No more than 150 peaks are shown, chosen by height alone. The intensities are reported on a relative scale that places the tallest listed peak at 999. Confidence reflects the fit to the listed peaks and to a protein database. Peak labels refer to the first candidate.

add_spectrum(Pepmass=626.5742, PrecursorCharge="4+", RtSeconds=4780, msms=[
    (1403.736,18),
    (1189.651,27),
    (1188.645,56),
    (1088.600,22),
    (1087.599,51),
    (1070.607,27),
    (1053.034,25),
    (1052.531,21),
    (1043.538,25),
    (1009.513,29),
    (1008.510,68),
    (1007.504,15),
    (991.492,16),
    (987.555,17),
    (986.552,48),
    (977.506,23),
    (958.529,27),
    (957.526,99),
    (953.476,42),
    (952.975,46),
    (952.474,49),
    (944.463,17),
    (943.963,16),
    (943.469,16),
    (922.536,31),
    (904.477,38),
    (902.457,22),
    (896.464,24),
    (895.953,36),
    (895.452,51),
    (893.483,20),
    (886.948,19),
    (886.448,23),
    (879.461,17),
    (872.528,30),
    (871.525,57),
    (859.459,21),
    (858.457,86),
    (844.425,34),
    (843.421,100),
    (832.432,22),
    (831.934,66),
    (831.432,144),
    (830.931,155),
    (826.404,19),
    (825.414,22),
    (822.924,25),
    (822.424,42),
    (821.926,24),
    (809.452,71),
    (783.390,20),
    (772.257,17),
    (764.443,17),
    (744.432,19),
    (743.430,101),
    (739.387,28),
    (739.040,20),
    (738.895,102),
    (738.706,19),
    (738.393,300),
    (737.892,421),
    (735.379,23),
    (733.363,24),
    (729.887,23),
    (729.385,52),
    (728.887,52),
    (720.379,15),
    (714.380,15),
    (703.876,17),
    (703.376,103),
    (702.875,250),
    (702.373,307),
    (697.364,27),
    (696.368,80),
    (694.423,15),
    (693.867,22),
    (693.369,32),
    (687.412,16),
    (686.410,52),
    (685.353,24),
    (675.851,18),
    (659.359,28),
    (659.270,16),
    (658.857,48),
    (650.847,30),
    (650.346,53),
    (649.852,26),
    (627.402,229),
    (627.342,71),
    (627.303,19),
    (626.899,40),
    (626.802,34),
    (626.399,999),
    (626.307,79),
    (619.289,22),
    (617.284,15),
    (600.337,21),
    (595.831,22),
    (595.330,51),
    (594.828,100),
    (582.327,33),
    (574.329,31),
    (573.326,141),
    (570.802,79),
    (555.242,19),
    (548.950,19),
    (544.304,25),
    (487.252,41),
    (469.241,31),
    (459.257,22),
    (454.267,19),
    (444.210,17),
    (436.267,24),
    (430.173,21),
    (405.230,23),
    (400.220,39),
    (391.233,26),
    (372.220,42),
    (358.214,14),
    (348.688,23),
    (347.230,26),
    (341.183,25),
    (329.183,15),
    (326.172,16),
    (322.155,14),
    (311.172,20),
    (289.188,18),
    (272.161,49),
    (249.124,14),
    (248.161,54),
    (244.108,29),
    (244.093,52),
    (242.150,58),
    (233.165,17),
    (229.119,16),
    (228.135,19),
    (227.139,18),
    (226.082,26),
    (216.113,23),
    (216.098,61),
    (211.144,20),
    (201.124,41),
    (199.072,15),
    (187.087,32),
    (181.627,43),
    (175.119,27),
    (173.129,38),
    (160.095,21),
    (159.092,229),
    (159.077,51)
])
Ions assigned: 248.161 = y2 +TK, 347.230 = y3 +V, 573.326 = y5 +PE, 686.410 = y6 +L, 871.525 = y8 +GK, 436.267 = y8 2+, 986.552 = y9 +D, 1087.599 = y10 +T, 544.304 = y10 2+, 1188.645 = y11 +T, 594.828 = y11 2+, 658.857 = y12 2+ +Q, 1403.736 = y13 +S, 702.373 = y13 2+, 737.892 = y14 2+ +A, 830.931 = y15 2+ +W, 895.452 = y16 2+ +E, 952.474 = y17 2+ +N, 1052.531 = y19 2+ +SI, 159.077 = b2 +SA, 272.161 = b3 +L, 400.220 = b4 +Q, 487.252 = b5 +S, 600.337 = b6 +I, 714.380 = b7 +N, 843.421 = b8 +E, 649.852 = y12-H2O 2+, 650.346 = y12-NH3 2+, 693.369 = y13-H2O 2+, 728.887 = y14-H2O 2+, 821.926 = y15-H2O 2+, 822.424 = y15-NH3 2+, 886.448 = y16-H2O 2+, 943.469 = y17-H2O 2+, 469.241 = b5-H2O, 582.327 = b6-H2O, 696.368 = b7-H2O, 825.414 = b8-H2O, 459.257 = a5, 173.129 = int SI-CO, 201.124 = int SI, 211.144 = int LP, 216.098 = int QS, 226.082 = int NE-H2O, 228.135 = int IN, 229.119 = int EV, 242.150 = int LQ, 244.093 = int NE, 311.172 = int LQS-H2O, 326.172 = int PEV, 329.183 = int LQS, 430.173 = int NEW, 444.210 = int SINE, 159.092 = W immonium, 160.095 = W immonium iso1, 574.329 = y5 iso1, 595.330 = y11 2+ iso1, 595.831 = y11 2+ iso2, 650.847 = y12-NH3 2+ iso1, 659.359 = y12 2+ iso1, 687.412 = y6 iso1, 693.867 = y13-H2O 2+ iso1, 702.875 = y13 2+ iso1, 703.376 = y13 2+ iso2, 703.876 = y13 2+ iso3, 729.385 = y14-H2O 2+ iso1, 729.887 = y14-H2O 2+ iso2, 738.393 = y14 2+ iso1, 738.895 = y14 2+ iso2, 822.924 = y15-NH3 2+ iso1, 831.432 = y15 2+ iso1, 831.934 = y15 2+ iso2, 832.432 = y15 2+ iso3, 844.425 = b8 iso1, 872.528 = y8 iso1, 886.948 = y16-H2O 2+ iso1, 895.953 = y16 2+ iso1, 943.963 = y17-H2O 2+ iso1, 944.463 = y17-H2O 2+ iso2, 952.975 = y17 2+ iso1, 953.476 = y17 2+ iso2, 987.555 = y9 iso1, 1053.034 = y19 2+ iso1, 1088.600 = y10 iso1, 1189.651 = y11 iso1
Possible sequences:
1. SALQSINEWASQTTDGKLPEVTK (confident)
Molecular formula: C108H175N29O39; Theoretical neutral mass: 2502.2602 Da; Mass error: +3.0 ppm; Explained intensity: 60%; Cleavages seen: 18 of 22; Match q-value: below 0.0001

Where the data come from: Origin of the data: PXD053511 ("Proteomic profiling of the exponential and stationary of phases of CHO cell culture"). The analysed material came from Cricetulus griseus. Sample details: strain: CHO-K1GS (non-antibody producing); material: cell pellet; medium: CD FortiCHO with 4 mM L-glutamine; treatment: cycloheximide before harvest; dose: 100 µg/ml for 5 min; time: 96 h (exponential phase). Proteins were digested with trypsin. The peptide ions were fragmented by HCD; the mass spectrometer was Orbitrap Eclipse.